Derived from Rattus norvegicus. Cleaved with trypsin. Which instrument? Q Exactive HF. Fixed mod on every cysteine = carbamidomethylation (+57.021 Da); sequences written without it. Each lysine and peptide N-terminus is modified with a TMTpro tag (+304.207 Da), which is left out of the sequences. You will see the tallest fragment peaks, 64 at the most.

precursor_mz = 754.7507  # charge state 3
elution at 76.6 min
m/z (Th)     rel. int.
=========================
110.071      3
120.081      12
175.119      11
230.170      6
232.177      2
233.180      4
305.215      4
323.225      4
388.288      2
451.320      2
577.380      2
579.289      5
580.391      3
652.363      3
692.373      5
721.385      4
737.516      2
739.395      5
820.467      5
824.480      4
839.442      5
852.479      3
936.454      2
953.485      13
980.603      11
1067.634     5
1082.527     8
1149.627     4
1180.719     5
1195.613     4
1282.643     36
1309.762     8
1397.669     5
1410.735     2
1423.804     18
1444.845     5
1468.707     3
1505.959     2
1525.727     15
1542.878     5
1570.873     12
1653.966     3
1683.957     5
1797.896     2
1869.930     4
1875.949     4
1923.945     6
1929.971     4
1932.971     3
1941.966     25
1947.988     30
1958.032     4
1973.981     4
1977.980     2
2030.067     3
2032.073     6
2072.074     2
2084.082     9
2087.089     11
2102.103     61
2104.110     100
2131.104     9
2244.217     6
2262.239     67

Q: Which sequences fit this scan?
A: KGADSLENFLFQER - firm

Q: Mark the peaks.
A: 2262.239 is precursor, 1282.643 is y10, 1423.804 is b8, 1525.727 is y13, 953.485 is y7, 1570.873 is b9, 120.081 is immonium F, 980.603 is b4, 175.119 is y1, 1082.527 is y8, 1309.762 is b7, 692.373 is y5, 1397.669 is y11, 1683.957 is b10, 1180.719 is b6, 839.442 is y6, 1067.634 is b5, 1542.878 is a9, 579.289 is y4, 305.215 is tag ion, 1195.613 is y9, 1468.707 is y12, 737.516 is b1, 936.454 is y7-NH3